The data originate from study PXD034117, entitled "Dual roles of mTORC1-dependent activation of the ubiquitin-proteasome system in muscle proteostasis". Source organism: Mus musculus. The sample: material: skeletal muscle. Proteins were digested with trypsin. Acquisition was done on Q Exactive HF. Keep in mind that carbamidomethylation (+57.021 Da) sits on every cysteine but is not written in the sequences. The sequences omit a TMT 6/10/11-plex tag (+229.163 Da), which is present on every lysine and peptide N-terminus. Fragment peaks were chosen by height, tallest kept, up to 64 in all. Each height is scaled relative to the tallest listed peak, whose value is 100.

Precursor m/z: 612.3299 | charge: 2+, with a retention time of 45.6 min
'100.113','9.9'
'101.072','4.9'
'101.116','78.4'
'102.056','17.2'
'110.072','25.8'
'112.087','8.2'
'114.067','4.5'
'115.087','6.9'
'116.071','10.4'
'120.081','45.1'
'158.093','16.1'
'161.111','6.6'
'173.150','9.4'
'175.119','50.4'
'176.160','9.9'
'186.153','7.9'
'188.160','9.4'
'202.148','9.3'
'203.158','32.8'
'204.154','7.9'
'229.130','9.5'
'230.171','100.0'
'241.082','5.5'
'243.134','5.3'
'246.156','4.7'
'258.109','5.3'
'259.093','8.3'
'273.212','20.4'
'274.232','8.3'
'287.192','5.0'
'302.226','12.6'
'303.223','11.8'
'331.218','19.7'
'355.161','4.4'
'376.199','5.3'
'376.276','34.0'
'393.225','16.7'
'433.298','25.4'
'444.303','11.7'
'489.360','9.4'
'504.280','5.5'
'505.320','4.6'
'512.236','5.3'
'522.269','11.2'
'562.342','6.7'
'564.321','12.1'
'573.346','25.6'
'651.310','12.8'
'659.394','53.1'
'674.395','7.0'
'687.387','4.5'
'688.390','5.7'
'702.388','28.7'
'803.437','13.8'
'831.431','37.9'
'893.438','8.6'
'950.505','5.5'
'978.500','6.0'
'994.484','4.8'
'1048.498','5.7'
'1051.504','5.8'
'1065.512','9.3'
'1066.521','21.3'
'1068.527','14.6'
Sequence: TLEEEFAR (prob. 99%)
Molecular formula: C51[13C]4H87N12[15N]O18
Monoisotopic mass: 1222.6397 Da
Share of listed intensity explained: 47%
Bond coverage: 7 of 7
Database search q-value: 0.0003
Precursor neutral mass: 1222.645 Da
Residues the ladder does not order: none
Marked peaks: {"175.119": "y(1)", "246.156": "y(2)", "393.225": "y(3)", "522.269": "y(4)", "651.310": "y(5)", "893.438": "y(7)", "331.218": "b(1)", "444.303": "b(2)", "573.346": "b(3)", "702.388": "b(4)", "831.431": "b(5)", "978.500": "b(6)", "158.093": "y(1)-NH3", "229.130": "y(2)-NH3", "376.199": "y(3)-NH3", "303.223": "a(1)", "674.395": "a(4)", "803.437": "a(5)", "950.505": "a(6)", "102.056": "immonium E", "112.087": "immonium R-NH3", "120.081": "immonium F", "230.171": "intact tag"}